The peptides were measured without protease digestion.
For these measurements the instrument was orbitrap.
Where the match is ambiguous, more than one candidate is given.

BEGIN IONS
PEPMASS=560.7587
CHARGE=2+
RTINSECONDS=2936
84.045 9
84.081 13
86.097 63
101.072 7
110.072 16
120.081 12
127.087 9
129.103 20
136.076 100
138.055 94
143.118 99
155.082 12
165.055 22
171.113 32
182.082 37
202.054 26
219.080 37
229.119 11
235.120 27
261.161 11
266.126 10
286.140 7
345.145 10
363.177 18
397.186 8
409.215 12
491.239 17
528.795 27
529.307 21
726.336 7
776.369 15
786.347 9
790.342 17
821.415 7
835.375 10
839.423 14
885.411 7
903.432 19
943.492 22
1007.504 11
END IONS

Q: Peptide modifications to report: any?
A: No.

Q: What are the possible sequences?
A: GLDPHQQYY
Confidence: almost certain, 99%

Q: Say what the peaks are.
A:
| m/z | ion |
|---|---|
| 136.076 | immonium Y |
| 143.118 | a2 |
| 86.097 | immonium L/I |
| 182.082 | y1 |
| 171.113 | b2 |
| 235.120 | internal PH |
| 363.177 | internal PHQ |
| 491.239 | internal PHQQ |
| 110.072 | immonium H |
| 776.369 | b7 |
| 229.119 | internal LD |
| 266.126 | internal HQ |
| 345.145 | y2 |
| 835.375 | y6 |
| 84.045 | immonium Q-NH3 |
| 101.072 | immonium Q |
| 286.140 | b3 |

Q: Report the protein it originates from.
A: T-box transcription factor TBX15 (TBX15, Q96SF7), residues 152 to 160; number of other genes with the same peptide: 1.